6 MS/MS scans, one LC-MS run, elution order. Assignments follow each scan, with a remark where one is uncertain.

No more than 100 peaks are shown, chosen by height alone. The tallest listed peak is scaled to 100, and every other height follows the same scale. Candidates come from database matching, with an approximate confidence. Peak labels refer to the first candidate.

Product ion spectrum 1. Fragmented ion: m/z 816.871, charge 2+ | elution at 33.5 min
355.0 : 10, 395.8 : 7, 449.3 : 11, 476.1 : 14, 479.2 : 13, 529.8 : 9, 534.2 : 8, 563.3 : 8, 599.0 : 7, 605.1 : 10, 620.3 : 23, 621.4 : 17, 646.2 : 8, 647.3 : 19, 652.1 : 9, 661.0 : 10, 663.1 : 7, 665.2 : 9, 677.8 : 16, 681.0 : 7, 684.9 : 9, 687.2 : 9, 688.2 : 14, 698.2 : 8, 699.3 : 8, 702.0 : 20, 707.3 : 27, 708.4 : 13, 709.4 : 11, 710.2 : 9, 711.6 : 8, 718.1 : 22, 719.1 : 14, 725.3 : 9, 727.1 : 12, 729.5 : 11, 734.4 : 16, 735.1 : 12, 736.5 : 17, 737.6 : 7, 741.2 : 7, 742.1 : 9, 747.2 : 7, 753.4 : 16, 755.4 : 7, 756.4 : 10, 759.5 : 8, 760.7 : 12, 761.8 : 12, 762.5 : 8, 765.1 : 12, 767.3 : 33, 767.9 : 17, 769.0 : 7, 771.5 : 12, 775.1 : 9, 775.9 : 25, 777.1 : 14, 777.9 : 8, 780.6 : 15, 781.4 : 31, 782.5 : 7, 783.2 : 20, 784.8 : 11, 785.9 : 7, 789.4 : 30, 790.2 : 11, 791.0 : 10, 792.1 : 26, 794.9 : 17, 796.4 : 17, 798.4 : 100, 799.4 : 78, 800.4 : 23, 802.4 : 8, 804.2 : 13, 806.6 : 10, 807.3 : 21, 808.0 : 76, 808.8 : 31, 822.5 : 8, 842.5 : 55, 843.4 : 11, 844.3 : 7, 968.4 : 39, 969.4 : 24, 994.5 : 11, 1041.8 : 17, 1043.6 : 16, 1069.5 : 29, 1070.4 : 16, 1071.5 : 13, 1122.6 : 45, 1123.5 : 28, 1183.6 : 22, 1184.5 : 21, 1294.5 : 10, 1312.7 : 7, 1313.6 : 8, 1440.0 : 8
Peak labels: 620.3 is y6+; 707.3 is y7+ +S; 968.4 is y9+ +C(+57.02)T; 1069.5 is y10+ +T; 1183.6 is y11+ +N; 1312.7 is y12+ +E; 735.1 is y14++ +GV; 449.3 is b4+; 395.8 is y8-H2O++; 647.3 is b6-NH3+; 563.3 is b5+ or y5+; 708.4 is y7+ M+1; 969.4 is y9+ M+1; 1070.4 is y10+ M+1
Suggested sequence: YGVENTC(+57.02)TSGSTLSR with an M+1 precursor (confidence 99%)

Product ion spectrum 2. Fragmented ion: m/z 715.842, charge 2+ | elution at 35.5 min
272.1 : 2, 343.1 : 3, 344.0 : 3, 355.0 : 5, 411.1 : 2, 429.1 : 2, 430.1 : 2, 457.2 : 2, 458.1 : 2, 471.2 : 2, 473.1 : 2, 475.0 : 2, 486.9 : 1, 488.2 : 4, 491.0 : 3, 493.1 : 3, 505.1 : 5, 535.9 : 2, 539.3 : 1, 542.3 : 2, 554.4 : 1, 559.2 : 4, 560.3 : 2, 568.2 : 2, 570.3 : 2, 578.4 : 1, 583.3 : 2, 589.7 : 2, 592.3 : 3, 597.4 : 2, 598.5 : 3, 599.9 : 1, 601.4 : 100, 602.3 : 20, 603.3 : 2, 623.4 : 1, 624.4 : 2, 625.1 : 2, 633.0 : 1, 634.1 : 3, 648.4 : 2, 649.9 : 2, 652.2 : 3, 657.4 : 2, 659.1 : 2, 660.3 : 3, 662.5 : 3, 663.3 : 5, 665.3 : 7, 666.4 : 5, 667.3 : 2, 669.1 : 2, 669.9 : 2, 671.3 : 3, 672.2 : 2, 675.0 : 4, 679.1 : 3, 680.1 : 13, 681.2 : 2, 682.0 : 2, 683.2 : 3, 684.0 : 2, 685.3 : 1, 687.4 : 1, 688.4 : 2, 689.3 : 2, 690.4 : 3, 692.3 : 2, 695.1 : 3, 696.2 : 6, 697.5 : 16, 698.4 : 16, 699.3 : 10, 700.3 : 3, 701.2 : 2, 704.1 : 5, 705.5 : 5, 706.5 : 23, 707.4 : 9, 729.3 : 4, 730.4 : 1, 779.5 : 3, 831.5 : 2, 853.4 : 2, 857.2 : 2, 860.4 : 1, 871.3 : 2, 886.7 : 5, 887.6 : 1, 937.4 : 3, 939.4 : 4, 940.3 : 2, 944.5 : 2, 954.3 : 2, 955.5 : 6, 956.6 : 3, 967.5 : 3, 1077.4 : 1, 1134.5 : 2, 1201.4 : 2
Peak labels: 343.1 is y3+ +APR; 559.2 is y5+ +TD; 729.3 is y7+ +GL; 601.4 is y11++; 955.5 is b9-NH3+; 706.5 is precursor-H2O++; 730.4 is y7+ M+1; 956.6 is b9-NH3+ M+1
Suggested sequence: EVPC(+57.02)SQGLTDAPR with an M+1 precursor (confidence 99%)

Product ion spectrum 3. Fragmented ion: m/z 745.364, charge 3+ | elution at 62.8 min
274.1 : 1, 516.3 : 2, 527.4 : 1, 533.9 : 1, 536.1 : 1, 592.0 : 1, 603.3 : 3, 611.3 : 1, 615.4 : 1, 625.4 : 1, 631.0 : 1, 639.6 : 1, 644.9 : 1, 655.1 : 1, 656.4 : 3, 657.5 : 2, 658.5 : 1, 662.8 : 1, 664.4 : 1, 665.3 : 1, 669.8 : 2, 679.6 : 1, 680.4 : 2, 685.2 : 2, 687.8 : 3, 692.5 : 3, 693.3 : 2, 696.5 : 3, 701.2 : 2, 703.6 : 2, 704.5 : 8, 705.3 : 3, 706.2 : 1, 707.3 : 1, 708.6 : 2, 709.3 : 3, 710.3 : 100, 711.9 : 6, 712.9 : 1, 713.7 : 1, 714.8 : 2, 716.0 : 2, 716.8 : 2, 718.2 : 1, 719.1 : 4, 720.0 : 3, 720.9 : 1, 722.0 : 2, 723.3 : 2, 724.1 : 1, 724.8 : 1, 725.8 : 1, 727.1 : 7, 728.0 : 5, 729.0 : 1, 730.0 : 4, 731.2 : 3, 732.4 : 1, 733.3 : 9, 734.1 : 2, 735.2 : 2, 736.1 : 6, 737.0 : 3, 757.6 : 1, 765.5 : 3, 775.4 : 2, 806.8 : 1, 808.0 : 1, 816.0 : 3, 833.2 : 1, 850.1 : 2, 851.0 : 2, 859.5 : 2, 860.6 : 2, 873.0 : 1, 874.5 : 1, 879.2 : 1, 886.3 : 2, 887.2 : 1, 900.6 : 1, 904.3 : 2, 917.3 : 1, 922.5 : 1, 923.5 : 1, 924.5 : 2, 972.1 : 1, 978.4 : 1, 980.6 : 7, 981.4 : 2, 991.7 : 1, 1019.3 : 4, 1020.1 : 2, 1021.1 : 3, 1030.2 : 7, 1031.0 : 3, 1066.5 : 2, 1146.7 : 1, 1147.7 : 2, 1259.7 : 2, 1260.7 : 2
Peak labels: 516.3 is y4+; 603.3 is y5+ +S; 704.5 is y6+ +T; 656.4 is b11++; 730.0 is b12++ +F; 765.5 is b13++ +A; 816.0 is b14++ +T; 859.5 is b15++ +S; 980.6 is b17++ +EL; 1030.2 is b18++ +V
Suggested sequence: IHENPELGYEEFATSELVR with an M+1 precursor (confidence 99%)

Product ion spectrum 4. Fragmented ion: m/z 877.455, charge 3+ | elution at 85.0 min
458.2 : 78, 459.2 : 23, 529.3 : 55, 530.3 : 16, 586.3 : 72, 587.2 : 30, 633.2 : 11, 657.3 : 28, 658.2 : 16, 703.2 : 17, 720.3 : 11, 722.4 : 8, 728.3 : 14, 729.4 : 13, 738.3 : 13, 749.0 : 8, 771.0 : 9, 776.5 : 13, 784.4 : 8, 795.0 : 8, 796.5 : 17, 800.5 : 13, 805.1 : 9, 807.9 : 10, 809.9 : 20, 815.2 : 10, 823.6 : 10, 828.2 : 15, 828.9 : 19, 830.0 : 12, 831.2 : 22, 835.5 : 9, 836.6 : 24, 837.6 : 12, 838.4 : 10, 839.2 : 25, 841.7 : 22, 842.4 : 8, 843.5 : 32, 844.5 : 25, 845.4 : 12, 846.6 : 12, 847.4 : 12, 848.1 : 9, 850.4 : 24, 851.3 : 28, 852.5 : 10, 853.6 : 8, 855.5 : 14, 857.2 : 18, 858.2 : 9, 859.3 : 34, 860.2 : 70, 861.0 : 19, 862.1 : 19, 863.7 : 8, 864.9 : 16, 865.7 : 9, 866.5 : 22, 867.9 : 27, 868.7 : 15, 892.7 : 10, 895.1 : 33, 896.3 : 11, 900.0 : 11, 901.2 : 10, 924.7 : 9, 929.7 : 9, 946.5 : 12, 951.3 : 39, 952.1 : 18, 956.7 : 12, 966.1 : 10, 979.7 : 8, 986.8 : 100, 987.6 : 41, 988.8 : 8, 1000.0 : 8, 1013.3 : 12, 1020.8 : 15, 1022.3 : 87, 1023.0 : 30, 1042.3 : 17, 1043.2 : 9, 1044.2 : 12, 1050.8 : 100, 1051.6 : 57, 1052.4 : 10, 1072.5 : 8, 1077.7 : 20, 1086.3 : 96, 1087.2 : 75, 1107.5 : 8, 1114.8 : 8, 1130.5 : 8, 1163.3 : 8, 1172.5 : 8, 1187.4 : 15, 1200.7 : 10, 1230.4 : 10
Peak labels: 458.2 is y4+; 529.3 is y5+ +A; 586.3 is y6+ +G; 657.3 is y7+ +A; 728.3 is y8+ +A; 850.4 is y18++; 951.3 is b19++; 986.8 is b20++ +A; 1022.3 is b21++ +A; 1050.8 is b22++ +G; 1086.3 is b23++ +A; 1163.3 is b25++ +PG; 459.2 is y4+ M+1; 530.3 is y5+ M+1; 587.2 is y6+ M+1; 658.2 is y7+ M+1
Suggested sequence: SPVTTLC(+57.02)IGQAASMGSLLLAAGAPGER with an M+2 precursor (confidence 75%); or SPVTTLC(+57.02)IGQ(+0.98)AASMGSLLLAAGAPGER with an M+1 precursor (confidence 10%); or other (confidence 15%)

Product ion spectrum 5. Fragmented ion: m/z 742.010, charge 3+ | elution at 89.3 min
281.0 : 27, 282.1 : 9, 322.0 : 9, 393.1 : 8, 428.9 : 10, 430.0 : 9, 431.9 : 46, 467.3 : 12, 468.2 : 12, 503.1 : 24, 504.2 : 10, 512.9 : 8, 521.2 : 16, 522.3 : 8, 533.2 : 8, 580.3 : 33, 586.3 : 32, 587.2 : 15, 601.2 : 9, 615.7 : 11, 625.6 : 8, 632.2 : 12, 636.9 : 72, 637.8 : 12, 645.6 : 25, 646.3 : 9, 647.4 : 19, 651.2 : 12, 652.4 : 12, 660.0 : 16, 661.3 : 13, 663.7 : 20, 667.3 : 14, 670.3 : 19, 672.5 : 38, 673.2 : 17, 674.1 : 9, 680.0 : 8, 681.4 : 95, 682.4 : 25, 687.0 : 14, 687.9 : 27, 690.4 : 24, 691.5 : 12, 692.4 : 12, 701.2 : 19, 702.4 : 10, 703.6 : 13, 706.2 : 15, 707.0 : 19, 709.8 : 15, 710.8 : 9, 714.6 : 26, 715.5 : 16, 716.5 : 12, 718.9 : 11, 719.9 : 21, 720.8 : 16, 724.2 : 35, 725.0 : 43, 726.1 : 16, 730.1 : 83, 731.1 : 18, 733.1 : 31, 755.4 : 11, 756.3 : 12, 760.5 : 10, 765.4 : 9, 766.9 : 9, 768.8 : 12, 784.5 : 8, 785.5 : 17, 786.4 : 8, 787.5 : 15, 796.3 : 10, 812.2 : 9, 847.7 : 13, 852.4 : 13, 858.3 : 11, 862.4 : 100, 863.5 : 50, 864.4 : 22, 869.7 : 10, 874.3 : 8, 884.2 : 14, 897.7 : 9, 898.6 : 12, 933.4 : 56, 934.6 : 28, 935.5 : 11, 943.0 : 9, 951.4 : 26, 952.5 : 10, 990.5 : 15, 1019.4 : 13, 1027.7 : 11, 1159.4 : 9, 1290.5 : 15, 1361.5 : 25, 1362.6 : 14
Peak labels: 322.0 is y2+ +FR; 393.1 is y3+ +A; 521.2 is y4+ +Q; 652.4 is y5+ +M; 765.4 is y6+ +I; 862.4 is y7+ +P; 431.9 is y7++; 933.4 is y8+ +A; 647.4 is y11++ +QTM; 812.2 is y14++ +SLE; 601.2 is b5+; 1159.4 is b10+; 580.3 is b10++; 1290.5 is b11+ +M; 1361.5 is b12+ +A; 681.4 is b12++; 730.1 is b13++ +P; 951.4 is b17++; 784.5 is b7-NH3+; 636.9 is b11-H2O++; 672.5 is b12-H2O++; 863.5 is y7+ M+1; 934.6 is y8+ M+1; 1362.6 is b12+ M+1
Suggested sequence: DDQQNSLEQTMAPIMQAFR with an M+1 precursor (confidence 99%)

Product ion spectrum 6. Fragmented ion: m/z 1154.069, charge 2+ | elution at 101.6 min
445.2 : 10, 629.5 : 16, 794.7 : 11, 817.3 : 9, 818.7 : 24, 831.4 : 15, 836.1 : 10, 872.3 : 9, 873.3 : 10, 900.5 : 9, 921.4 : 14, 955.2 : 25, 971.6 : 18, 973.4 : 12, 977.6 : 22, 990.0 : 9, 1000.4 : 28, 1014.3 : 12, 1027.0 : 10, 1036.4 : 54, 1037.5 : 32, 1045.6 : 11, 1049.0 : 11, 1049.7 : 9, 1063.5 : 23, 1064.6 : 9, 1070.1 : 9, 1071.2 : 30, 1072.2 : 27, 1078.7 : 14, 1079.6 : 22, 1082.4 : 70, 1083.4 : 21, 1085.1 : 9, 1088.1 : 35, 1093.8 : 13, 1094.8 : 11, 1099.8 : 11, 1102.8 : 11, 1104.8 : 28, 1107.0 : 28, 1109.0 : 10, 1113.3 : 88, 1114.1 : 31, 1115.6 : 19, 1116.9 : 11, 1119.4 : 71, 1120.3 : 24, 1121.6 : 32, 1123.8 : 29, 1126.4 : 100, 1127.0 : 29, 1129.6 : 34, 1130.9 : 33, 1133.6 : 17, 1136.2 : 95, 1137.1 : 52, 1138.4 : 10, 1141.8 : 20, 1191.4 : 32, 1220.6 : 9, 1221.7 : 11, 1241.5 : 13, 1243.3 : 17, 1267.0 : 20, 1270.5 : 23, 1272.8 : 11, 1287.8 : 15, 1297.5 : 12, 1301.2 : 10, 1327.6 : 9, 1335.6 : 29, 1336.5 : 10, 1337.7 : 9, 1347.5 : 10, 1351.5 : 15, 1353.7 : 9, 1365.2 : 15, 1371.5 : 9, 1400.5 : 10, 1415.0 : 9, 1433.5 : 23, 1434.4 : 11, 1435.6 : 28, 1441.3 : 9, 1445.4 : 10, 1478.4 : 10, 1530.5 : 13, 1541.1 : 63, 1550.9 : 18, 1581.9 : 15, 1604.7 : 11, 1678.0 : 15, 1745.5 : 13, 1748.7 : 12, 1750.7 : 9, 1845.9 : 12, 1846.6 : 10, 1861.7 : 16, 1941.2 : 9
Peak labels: 445.2 is y4+; 629.5 is y6+ +AI; 921.4 is y8+ +EY; 1036.4 is y9+ +D; 1220.6 is y11+ +AI; 1335.6 is y12+ +D; 1581.9 is y14+ +M(+15.99)V; 872.3 is b7+; 971.6 is b8+ +V; 1270.5 is b11+ +DAI; 1748.7 is b15+; 1861.7 is b16+ +I; 1037.5 is y9+ M+1; 1336.5 is y12+ M+1
Suggested sequence: GYEVIYM(+15.99)VDAIDEYAIGQLK with an M+1 precursor (confidence 60%); or GYEVLYM(+15.99)VDAIDEYAIGQLK with an M+1 precursor (confidence 15%); or other (confidence 25%)

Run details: Protease: trypsin. Peptides were fragmented with CID. Low-resolution MS/MS; allow 0.5 m/z on fragment masses.